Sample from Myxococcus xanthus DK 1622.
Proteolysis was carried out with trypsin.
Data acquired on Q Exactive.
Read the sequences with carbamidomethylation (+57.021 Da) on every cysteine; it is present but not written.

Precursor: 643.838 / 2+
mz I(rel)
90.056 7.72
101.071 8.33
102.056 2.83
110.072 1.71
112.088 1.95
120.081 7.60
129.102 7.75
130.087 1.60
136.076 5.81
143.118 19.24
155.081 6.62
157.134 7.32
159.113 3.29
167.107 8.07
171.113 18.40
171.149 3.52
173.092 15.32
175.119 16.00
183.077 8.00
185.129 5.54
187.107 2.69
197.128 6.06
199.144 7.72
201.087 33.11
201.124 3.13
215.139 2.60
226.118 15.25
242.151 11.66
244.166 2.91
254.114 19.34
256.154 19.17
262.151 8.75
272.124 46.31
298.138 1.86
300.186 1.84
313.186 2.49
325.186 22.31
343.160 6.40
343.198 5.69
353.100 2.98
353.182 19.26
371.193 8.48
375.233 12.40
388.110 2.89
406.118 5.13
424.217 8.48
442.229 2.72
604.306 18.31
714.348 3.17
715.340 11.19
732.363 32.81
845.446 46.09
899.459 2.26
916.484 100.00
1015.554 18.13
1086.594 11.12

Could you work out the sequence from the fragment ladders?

The neutral mass is 1285.661 Da for the 2+ precursor at m/z 643.838.

The y ladder begins at 19.018 (water plus a proton) and is read from the C-terminus:
y1 175.119: +156.101 = R
y2 262.151: +87.032 = S
y3 375.233: +113.082 = L/I
y5 604.306: +229.073 = possibly D + N (order not shown)
y6 732.363: +128.057 = Q
y7 845.446: +113.083 = L/I
y8 916.484: +71.038 = A
y9 1015.554: +99.070 = V
y10 1086.594: +71.040 = A
Last y ion to MH+: 200.07 = possibly A + E (order not shown)

b series, N-terminal end first, starting from the mass of a proton (1.007):
b2 201.087: +200.080 = possibly A + E (order not shown)
b3 272.124: +71.037 = A
b4 371.193: +99.069 = V
b5 442.229: +71.036 = A

Combined: <gap 200.080>AVALQ<gap 229.073>LSR. These steps give only the mass of each gap. I and L are not distinguished.

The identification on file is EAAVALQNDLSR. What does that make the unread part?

EA weighs 200.080, for the gap of 200.080.
ND weighs 229.070, for the gap of 229.073.
Peptide mass: 1285.663 Da (calculated).

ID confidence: near certain
Peak identities: y8 at 916.484, b3 at 272.124, y7 at 845.446, b2 at 201.087, y6 at 732.363, b3-H2O at 254.114, b4-H2O at 353.182, int AV-CO at 143.118, int AV at 171.113, y5 at 604.306, y9 at 1015.554, y1 at 175.119, a2 at 173.092, y3 at 375.233, int LQ at 242.151, y6-NH3 at 715.340, y10 at 1086.594, y2 at 262.151, b4 at 371.193, b5-H2O at 424.217, imm(Q) at 101.071, b2-H2O at 183.077, int AL-CO at 157.134, int NDL at 343.160, a4 at 343.198, int AL at 185.129, y6-H2O at 714.348, int LS at 201.124, a1 at 102.056, b5 at 442.229, int ALQ at 313.186, y8-NH3 at 899.459, imm(R-NH3) at 112.088